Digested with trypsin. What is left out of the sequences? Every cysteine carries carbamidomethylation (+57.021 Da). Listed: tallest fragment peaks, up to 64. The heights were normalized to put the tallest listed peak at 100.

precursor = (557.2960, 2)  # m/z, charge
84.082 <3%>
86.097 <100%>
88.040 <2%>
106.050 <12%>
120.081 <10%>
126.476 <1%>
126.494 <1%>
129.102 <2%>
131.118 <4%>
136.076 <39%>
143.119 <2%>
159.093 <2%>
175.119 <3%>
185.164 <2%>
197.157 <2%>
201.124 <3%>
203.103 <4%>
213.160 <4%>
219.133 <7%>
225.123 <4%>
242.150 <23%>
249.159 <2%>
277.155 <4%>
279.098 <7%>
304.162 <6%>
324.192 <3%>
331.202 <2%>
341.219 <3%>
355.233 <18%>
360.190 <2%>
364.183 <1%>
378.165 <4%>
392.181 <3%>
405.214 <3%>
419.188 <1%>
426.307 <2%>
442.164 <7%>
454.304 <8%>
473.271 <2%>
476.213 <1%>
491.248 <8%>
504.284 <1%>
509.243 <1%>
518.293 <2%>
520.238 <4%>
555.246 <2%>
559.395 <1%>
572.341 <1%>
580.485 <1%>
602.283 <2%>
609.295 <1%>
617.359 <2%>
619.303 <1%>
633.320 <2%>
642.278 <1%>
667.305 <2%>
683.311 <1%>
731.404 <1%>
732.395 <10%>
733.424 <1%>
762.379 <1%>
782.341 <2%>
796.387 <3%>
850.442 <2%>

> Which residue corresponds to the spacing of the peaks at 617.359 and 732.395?
The difference is 115.036, which corresponds to aspartate (D), residue mass 115.027.

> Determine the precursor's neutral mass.
Subtract 1.00728 from the m/z and multiply the result by 2: 1112.577 Da.

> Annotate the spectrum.
y1 +S: 106.050
y2 +L: 219.133
b2 +LQ: 242.150
b3 +L: 355.233
b4 +V: 454.304
b5 +Y: 617.359
b6 +D: 732.395
y1-H2O: 88.040
y2-H2O: 201.124
y3-H2O: 364.183
y5-H2O: 642.278
b2-NH3: 225.123
a4: 426.307
int. LV-CO: 185.164
int. LV: 213.160
int. YL-CO: 249.159
int. YL: 277.155
int. YD: 279.098
int. QLV: 341.219
int. VYD: 378.165
int. DYL: 392.181
int. YDY: 442.164
int. LVYD: 491.248
int. QLVY: 504.284
int. YDYL: 555.246
imm(L/I): 86.097
imm(Y): 136.076

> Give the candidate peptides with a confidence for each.
LQLVYDYLS, 99%

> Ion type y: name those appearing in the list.
y1 and y2.

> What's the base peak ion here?
Peak at m/z 86.097, assigned imm(L/I): the immonium ion of leucine or isoleucine.

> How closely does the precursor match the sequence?
That is an error of +1.9 ppm, since the calculated m/z is 557.2950.

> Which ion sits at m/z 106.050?
The ion at m/z 106.050 is y1, corresponding to the last residue (S), charge 1+.